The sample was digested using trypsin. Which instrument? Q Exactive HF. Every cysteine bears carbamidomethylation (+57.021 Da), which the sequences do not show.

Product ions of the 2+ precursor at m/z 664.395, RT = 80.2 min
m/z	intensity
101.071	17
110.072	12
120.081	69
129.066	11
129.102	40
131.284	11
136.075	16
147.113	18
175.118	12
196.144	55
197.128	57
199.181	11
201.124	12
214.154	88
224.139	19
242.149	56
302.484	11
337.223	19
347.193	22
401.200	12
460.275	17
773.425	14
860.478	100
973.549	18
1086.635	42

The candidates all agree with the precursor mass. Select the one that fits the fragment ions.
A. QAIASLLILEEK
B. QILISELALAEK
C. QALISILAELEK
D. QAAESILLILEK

The peptide is QILISELALAEK (B).

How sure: 99%
Labelled peaks: 147.113 y_1 | 347.193 y_3 | 460.275 y_4 | 773.425 y_7 | 860.478 y_8 | 973.549 y_9 | 1086.635 y_10 | 242.149 b_2 | 129.102 y_1-H2O | 224.139 b_2-H2O | 337.223 b_3-H2O | 101.071 a_1 | 214.154 a_2 | 201.124 internal-IS | 401.200 internal-SELA